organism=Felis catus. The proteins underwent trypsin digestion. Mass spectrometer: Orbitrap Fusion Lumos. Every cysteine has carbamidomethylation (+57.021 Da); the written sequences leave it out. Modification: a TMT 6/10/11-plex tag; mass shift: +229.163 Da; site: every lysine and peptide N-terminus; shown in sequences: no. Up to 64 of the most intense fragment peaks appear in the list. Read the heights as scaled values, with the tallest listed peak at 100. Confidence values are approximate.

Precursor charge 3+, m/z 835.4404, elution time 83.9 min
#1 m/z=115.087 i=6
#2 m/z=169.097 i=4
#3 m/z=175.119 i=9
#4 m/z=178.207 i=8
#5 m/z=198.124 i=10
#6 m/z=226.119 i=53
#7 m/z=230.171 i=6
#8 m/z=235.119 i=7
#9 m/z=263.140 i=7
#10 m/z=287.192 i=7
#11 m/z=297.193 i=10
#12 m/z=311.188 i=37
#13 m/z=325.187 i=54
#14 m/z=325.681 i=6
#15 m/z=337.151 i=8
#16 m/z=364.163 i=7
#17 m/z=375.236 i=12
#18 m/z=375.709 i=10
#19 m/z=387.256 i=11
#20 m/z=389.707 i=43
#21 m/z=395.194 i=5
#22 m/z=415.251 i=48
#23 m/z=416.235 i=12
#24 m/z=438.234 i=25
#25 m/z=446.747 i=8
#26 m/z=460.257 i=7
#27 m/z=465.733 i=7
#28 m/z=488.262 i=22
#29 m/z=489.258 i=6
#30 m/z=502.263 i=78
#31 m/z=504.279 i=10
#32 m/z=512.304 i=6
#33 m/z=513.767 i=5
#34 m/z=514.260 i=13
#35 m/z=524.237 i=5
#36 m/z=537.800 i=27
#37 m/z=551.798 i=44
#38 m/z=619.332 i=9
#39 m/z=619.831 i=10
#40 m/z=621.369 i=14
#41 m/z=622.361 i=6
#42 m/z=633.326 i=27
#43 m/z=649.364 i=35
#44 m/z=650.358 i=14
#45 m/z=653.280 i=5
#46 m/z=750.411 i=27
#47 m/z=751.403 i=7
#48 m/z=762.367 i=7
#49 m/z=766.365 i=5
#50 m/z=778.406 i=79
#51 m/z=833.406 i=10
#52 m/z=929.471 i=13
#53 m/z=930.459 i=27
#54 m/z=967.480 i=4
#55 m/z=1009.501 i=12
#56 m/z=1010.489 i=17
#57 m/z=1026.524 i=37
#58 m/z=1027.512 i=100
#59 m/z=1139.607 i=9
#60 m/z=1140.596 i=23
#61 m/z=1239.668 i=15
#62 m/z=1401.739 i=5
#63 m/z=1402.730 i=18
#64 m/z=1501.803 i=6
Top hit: GQPHEPQVYVLPPAQ(deam)EELSR
Chance of being right: 98%
Mods: deamidation on Q15
Formula: C109[13C]4H175N28[15N]O35
Matched intensity: 76%
Bonds covered: 18 of 19
Neutral mass: 2503.299 Da
Order not shown by the fragments: L18-S19
Peak assignments: y9 at 1027.51; b5 at 778.41; b7²⁺ at 502.26; b4²⁺ at 325.19; int(QP) at 226.12; b2 at 415.25; b8²⁺ at 551.80; b5²⁺ at 389.71; b4 at 649.36; y5 at 633.33; a5 at 750.41; y8 at 930.46; b6²⁺ at 438.23; y10 at 1140.60; y12 at 1402.73; y9-NH3 at 1010.49; y11 at 1239.67; a4 at 621.37; y9²⁺ at 514.26; y9-H2O at 1009.50; y3 at 375.24; a2 at 387.26; y7 at 833.41; int(QP-CO) at 198.12; y4 at 504.28; y1 at 175.12; y6 at 762.37; int(PH) at 235.12; y8²⁺ at 465.73; y13²⁺ at 751.40; b1 at 287.19; int(VY) at 263.14; int(PHE) at 364.16; b3 at 512.30; y13 at 1501.80; intact tag at 230.17; int(PPAQ(deam)EE) at 653.28; int(PPAQ(deam)) at 395.19; int(PPAQ(deam)E) at 524.24; int(PA) at 169.10